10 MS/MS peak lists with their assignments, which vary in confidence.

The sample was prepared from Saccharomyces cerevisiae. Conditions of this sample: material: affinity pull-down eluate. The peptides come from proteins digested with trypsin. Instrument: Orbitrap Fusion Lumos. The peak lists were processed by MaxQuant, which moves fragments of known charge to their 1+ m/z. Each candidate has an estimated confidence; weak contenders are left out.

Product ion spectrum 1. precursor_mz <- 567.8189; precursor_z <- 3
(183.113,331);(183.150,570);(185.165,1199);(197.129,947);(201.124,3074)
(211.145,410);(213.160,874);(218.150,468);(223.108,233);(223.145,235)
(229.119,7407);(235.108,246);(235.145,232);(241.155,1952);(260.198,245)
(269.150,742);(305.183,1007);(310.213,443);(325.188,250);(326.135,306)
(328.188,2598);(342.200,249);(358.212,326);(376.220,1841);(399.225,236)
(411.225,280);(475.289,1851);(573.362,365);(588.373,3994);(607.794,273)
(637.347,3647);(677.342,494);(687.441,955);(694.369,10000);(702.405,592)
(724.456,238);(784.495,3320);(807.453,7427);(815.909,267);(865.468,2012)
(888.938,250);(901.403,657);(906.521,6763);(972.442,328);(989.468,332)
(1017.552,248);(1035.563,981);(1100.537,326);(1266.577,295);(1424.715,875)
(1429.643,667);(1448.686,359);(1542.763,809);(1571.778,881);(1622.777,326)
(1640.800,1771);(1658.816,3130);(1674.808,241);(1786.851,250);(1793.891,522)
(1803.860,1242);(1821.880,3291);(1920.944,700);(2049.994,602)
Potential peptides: unknown
Neutral mass: 1700.435 Da

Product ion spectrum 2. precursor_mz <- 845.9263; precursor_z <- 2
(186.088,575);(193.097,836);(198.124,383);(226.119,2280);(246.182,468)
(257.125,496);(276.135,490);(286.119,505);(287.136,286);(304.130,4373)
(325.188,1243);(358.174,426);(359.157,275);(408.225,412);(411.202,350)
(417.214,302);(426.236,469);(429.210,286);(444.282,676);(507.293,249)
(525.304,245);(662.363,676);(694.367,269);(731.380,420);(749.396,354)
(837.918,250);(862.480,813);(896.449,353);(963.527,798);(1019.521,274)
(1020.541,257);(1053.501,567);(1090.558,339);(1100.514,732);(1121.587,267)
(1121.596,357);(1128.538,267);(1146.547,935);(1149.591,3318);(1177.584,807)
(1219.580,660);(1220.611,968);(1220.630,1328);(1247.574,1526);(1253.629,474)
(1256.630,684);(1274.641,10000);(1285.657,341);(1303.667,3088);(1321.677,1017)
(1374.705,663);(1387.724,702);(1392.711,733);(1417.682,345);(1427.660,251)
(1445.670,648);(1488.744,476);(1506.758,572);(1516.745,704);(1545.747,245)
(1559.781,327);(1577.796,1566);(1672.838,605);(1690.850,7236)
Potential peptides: unidentified
Neutral mass: 1689.838 Da

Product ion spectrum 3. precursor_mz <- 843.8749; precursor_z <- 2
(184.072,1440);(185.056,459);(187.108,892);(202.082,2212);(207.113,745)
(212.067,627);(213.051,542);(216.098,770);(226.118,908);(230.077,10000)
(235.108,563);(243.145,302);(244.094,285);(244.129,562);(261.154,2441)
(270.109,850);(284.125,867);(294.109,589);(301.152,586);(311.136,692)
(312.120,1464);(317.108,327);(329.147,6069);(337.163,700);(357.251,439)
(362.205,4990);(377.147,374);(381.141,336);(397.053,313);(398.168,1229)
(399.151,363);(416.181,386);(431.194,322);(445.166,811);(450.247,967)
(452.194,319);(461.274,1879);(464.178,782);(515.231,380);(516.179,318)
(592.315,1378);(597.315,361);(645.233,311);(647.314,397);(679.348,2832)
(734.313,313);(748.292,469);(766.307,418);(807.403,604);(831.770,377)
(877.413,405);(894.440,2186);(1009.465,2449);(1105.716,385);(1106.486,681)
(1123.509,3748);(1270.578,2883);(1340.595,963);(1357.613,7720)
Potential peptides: unidentified
Neutral mass: 1685.735 Da

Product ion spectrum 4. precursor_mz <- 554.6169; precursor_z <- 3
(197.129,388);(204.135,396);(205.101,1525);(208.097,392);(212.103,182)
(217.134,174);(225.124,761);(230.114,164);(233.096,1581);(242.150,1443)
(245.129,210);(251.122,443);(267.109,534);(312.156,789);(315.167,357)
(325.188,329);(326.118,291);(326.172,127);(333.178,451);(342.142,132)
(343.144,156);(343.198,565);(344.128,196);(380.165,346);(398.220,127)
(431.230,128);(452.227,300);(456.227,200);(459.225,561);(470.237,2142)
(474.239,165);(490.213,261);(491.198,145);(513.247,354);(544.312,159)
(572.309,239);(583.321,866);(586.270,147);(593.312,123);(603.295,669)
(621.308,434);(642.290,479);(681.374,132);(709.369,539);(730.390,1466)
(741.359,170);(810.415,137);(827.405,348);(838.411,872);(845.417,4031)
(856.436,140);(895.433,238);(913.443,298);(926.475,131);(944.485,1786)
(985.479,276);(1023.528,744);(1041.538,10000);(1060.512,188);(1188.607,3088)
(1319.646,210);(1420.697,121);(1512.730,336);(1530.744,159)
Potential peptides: unidentified
Neutral mass: 1660.829 Da

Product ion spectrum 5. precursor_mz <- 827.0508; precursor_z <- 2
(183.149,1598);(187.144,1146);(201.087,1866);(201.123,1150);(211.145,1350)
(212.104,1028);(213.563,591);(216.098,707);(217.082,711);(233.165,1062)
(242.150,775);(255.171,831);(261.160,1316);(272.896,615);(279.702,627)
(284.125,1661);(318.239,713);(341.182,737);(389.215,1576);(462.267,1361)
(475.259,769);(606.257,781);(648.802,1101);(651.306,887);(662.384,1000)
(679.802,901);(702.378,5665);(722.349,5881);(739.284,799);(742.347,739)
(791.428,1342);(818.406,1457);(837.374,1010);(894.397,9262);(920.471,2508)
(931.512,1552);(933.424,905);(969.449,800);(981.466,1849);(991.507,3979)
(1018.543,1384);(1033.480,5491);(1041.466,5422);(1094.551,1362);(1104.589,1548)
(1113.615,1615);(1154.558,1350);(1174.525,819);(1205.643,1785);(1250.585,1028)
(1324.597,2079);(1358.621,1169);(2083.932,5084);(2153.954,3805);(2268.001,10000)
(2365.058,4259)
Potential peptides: no peptide assigned
Neutral mass: 1652.087 Da

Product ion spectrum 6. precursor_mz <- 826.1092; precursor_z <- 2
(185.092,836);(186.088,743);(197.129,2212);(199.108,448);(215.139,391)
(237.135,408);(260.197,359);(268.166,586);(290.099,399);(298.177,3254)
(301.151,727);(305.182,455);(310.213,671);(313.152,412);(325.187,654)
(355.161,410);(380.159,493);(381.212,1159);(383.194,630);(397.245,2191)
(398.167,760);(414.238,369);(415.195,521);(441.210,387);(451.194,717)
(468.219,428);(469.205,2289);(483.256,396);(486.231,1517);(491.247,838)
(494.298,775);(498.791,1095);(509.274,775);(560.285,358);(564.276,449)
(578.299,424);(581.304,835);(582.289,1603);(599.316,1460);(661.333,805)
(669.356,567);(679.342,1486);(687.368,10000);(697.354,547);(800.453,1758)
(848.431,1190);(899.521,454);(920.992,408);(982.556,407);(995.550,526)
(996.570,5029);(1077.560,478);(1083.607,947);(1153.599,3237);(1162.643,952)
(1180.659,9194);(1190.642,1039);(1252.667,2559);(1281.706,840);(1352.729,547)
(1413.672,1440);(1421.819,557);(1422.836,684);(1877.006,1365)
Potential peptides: unknown
Neutral mass: 1650.204 Da

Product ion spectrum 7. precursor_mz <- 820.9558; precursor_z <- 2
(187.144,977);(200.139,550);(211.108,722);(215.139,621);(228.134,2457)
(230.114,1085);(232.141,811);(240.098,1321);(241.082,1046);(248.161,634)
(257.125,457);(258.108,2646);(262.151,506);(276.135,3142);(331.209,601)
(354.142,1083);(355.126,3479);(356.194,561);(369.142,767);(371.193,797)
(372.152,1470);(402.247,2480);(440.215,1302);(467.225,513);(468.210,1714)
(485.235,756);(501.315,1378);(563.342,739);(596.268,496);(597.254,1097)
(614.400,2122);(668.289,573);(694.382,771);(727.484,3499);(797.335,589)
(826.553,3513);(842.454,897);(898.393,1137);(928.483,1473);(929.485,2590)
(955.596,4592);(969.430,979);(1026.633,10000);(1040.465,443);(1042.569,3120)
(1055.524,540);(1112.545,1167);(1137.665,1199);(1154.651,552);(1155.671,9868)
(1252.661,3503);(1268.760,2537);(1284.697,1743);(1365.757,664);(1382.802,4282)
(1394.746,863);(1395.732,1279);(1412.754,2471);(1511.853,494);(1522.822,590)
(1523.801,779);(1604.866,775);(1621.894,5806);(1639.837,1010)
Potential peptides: not identified
Neutral mass: 1639.897 Da

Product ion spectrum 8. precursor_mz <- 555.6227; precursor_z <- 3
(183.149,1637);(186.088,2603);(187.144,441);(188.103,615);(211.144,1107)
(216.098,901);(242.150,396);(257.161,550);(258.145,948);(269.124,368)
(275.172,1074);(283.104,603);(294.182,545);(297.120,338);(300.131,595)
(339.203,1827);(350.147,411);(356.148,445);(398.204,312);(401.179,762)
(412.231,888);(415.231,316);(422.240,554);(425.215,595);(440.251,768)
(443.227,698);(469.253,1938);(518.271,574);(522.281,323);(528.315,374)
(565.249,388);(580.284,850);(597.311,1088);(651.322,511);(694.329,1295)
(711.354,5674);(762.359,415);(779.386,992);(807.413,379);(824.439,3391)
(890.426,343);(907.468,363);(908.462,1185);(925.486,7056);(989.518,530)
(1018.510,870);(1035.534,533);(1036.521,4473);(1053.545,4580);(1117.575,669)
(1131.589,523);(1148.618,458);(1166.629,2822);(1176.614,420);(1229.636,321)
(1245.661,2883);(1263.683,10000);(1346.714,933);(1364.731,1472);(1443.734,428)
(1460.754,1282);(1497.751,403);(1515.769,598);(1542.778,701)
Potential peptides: no peptide assigned
Neutral mass: 1663.846 Da

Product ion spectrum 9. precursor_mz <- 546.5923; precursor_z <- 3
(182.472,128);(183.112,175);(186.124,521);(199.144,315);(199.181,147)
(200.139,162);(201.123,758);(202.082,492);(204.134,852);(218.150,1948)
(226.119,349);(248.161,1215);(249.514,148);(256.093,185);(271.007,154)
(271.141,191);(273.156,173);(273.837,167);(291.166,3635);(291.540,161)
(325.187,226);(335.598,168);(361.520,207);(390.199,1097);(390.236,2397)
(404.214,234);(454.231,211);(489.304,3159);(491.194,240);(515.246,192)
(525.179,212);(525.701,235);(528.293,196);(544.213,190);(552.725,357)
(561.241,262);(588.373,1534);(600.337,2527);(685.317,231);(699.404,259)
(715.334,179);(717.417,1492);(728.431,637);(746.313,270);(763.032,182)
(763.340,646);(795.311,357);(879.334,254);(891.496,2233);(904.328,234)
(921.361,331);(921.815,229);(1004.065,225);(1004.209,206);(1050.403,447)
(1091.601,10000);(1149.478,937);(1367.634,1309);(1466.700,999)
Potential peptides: no reliable match
Neutral mass: 1636.755 Da

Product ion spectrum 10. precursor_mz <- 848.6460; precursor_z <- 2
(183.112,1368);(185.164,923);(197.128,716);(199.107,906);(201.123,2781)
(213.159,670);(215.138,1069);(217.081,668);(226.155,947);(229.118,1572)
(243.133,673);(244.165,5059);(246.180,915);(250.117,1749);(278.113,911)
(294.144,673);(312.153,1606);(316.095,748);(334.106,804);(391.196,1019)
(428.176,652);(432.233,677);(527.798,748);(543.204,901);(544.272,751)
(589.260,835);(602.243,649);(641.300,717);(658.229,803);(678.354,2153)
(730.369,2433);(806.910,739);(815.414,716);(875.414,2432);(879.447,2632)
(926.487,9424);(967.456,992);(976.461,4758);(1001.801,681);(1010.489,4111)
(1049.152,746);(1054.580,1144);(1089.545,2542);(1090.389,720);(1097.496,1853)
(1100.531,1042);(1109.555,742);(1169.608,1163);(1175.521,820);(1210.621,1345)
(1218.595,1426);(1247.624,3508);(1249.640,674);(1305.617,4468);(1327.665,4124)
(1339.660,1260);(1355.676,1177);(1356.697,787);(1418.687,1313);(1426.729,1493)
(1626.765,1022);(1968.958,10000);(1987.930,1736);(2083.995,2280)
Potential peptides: unassigned
Neutral mass: 1695.277 Da